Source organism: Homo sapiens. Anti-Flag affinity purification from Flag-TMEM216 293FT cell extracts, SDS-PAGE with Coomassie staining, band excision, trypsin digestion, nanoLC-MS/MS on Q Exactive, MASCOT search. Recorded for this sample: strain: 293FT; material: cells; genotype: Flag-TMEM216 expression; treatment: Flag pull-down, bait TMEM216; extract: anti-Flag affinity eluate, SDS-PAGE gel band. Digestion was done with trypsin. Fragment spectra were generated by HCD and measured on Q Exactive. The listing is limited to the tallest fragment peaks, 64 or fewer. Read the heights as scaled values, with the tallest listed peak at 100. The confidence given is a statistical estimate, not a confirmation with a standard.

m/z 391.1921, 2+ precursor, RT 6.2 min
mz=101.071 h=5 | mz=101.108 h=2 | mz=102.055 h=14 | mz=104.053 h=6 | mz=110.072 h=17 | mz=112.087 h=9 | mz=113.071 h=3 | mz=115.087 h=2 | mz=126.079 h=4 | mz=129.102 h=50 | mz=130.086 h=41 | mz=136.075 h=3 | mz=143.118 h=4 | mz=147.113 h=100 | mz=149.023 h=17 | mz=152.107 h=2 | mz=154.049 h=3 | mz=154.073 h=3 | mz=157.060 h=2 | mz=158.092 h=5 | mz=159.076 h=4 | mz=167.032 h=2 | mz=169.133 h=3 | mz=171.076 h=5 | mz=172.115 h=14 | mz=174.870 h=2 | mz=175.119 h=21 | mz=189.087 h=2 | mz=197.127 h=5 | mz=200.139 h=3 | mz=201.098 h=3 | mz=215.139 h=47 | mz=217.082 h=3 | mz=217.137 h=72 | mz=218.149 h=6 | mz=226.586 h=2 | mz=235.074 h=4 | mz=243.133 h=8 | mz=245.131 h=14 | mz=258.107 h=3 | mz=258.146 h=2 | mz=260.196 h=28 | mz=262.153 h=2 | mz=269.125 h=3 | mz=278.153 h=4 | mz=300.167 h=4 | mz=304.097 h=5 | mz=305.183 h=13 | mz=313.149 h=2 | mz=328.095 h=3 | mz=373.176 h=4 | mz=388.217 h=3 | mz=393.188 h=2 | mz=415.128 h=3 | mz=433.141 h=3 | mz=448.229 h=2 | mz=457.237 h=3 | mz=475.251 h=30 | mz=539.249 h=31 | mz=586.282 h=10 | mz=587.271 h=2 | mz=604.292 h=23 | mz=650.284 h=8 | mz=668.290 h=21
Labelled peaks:
147.113,y1
218.149,y2
305.183,y3
539.249,y5
668.290,y6
243.133,b2
129.102,y1-H2O
130.086,y1-NH3
200.139,y2-H2O
388.217,y4-CH4SO
475.251,y5-CH4SO
604.292,y6-CH4SO
650.284,y6-H2O
215.139,a2
101.108,imm(K)
102.055,imm(E)
104.053,imm(M)
Top candidate: LESM(ox)SAK, probability 0.98
Mods: oxidation on M4 | Theoretical neutral mass: 780.3688 Da | Explained intensity: 56% | Cleavages seen: 5 of 6 | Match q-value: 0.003 | Taxon: Homo sapiens | Measured neutral mass: 780.370 Da | Order taken from the database: S3-M4